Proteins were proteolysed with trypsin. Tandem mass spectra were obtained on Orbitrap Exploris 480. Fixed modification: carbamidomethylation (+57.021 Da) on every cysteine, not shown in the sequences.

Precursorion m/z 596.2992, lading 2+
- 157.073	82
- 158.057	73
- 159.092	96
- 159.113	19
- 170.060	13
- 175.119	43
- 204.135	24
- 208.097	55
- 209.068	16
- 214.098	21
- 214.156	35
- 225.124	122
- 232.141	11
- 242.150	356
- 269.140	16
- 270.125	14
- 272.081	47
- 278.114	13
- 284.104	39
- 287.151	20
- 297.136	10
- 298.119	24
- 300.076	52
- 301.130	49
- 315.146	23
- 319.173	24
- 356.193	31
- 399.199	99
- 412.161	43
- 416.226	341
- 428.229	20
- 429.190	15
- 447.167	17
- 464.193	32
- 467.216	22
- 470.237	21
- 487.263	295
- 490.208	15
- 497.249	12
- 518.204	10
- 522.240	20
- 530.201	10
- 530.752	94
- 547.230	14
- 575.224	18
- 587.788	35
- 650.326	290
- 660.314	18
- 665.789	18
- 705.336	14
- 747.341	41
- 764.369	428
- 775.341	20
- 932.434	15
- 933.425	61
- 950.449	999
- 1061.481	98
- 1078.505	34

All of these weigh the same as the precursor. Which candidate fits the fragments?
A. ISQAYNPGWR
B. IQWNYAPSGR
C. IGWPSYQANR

Answer: B (IQWNYAPSGR). Matches (b and y ions) = 2 for A, 12 for B and 2 for C.

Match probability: 99%
Peak assignments: 159.092 -> imm(W), 175.119 -> y(1)+, 214.156 -> a(2)+, 225.124 -> b(2)-NH3+, 232.141 -> y(2)+, 242.150 -> b(2)+, 278.114 -> NY internal, 287.151 -> QW-CO internal, 301.130 -> WN internal, 315.146 -> QW internal, 319.173 -> y(3)+, 399.199 -> y(4)-NH3+, 416.226 -> y(4)+, 428.229 -> b(3)+, 429.190 -> QWN internal, 464.193 -> WNY internal, 467.216 -> y(8)-NH3++, 470.237 -> y(5)-NH3+, 487.263 -> y(5)+, 530.752 -> y(9)-H2O++, 587.788 -> prec-NH3++, 650.326 -> y(6)+, 705.336 -> b(5)+, 747.341 -> y(7)-NH3+, 764.369 -> y(7)+, 932.434 -> y(8)-H2O+, 933.425 -> y(8)-NH3+, 950.449 -> y(8)+, 1061.481 -> y(9)-NH3+, 1078.505 -> y(9)+